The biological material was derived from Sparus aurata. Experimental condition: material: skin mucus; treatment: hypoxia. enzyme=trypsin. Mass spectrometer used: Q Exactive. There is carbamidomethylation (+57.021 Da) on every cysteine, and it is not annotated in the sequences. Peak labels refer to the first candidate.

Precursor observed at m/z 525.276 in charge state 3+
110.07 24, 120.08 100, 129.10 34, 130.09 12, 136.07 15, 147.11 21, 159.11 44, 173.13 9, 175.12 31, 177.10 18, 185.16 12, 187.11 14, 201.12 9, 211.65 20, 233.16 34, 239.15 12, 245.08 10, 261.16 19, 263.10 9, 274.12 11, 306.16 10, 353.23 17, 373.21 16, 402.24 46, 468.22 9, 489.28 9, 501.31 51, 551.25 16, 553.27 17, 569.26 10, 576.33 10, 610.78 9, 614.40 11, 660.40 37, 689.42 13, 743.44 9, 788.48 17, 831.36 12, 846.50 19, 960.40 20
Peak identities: {"120.08": "F immonium", "501.31": "y5", "402.24": "y4", "159.11": "SV-CO internal", "175.12": "y1", "110.07": "H immonium", "960.40": "b9", "551.25": "b6-H2O", "187.11": "SV internal", "831.36": "b8", "614.40": "y6", "245.08": "DE internal", "569.26": "b6", "201.12": "VT internal", "173.13": "VT-CO internal", "263.10": "FD internal", "468.22": "b5", "743.44": "y7"}
First choice: HSGSVTFDEIVGVAR
Confidence in the match: very likely
PTMs: none
Molecular formula: C68H108N20O23
Monoisotopic mass: 1572.7896 Da
Share of listed intensity explained: 53%
Bonds covered: 7 of 14
Protein match: Large ribosomal subunit protein uL11 (RPL12, A0A671X718)
Residues: 86-100
Species: Sparus aurata
Measured neutral mass: 1572.806 Da